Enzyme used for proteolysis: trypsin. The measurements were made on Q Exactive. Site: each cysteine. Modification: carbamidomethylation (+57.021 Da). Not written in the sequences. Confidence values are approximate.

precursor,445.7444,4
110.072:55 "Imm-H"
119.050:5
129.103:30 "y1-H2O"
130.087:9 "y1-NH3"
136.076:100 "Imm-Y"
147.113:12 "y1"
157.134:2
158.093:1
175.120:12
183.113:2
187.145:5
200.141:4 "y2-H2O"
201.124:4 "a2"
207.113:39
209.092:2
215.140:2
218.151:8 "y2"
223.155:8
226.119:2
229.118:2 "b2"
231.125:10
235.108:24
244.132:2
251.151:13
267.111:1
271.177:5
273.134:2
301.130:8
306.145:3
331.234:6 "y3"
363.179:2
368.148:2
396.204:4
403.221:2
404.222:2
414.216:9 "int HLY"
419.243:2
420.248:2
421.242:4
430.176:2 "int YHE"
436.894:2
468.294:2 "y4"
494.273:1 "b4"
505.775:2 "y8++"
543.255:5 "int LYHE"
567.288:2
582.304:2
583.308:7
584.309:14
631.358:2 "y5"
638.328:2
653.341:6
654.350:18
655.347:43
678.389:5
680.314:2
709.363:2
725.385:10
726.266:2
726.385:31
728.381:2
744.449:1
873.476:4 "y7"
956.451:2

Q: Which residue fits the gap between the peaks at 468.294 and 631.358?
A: The spacing comes out at 163.064. That corresponds to tyrosine (Y), residue mass 163.063.

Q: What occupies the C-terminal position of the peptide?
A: Lysine, i.e. K.

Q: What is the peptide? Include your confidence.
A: IDKHLYHELYHLAK - almost certain